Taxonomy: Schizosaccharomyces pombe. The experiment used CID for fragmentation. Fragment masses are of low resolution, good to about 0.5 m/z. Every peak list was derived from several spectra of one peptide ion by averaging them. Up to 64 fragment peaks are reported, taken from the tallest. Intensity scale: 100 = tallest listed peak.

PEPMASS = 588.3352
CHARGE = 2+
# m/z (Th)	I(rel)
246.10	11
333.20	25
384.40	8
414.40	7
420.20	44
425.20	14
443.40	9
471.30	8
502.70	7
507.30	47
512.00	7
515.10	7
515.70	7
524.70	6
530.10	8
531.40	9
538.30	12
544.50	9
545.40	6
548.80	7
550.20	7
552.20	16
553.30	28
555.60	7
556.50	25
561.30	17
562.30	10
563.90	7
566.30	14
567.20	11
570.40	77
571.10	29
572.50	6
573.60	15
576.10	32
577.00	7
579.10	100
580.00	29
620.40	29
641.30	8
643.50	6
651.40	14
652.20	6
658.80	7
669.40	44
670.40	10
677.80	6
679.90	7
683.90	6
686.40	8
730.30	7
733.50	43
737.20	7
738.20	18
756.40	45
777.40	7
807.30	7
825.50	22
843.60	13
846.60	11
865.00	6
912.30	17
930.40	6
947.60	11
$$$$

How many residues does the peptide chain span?
11 residues.

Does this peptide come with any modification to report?
No, none.

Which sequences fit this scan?
DLTILLSSSAR - very strong

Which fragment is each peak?
246.10	y2
333.20	y3
420.20	y4
425.20	b4-H2O
443.40	b4
507.30	y5
538.30	b5-H2O
556.50	b5
579.10	p-H2O(2+)
620.40	y6
651.40	b6-H2O
669.40	b6
670.40	b6 13C
733.50	y7
756.40	b7
825.50	b8-H2O
843.60	b8
846.60	y8
947.60	y9

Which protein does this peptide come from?
Leucine-rich repeat-containing protein sog2 (sog2, O94294), residues 804 to 814.

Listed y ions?
y2, y3, y4, y5, y6, y7, y8 and y9.